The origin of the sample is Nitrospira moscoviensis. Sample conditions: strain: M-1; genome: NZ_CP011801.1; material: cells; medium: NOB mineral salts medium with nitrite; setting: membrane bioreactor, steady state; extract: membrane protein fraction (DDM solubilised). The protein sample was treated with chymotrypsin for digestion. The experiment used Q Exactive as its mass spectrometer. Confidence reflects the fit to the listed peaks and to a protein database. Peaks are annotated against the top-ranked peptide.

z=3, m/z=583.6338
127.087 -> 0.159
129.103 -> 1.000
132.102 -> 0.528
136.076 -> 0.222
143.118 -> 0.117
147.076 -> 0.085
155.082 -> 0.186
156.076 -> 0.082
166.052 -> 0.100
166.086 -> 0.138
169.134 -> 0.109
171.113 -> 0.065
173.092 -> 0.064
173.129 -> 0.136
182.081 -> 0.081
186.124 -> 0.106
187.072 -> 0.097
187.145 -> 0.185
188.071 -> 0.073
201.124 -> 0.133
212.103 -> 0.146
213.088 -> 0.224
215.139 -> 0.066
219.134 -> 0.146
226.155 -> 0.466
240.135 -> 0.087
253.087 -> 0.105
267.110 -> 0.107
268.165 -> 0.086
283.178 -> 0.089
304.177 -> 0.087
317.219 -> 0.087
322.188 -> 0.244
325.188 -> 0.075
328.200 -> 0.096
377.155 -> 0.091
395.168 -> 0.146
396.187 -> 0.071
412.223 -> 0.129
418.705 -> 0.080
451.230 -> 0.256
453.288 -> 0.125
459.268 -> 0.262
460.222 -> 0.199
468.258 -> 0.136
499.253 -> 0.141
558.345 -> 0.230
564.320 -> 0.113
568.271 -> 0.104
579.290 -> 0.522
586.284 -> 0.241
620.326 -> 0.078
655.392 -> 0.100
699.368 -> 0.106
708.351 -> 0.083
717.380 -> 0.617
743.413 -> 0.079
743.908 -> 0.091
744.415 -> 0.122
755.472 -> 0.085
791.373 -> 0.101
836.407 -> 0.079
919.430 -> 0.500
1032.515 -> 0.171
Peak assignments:
mz,ion
717.380,y7+
132.102,y1+
579.290,b5+
919.430,b9+
451.230,b4+
322.188,b3+
586.284,internal PKGESS
460.222,b9++
1032.515,b10+
395.168,internal HEQ
219.134,y2+
499.253,internal PKGES
201.124,y2-H2O+
412.223,internal PKGE
699.368,y7-H2O+
791.373,b7+
377.155,internal HEQ-H2O
283.178,internal PKG
304.177,b3-H2O+
268.165,internal GLP
620.326,y6+
396.187,b7++
Suggested sequence: ALHEQPDAGLPKGESSL
Match confidence: high
Precursor error: +3.1 ppm; Intensity explained: 43%; Bond coverage: 9 of 16; From protein: TRAM domain-containing protein (NITMOv2_3471, A0A0K2GFY0); Protein positions: 119-135; Organism: Nitrospira moscoviensis; Residues the ladder does not order: A1-H3, P6-D7, A8-G9, K12-S15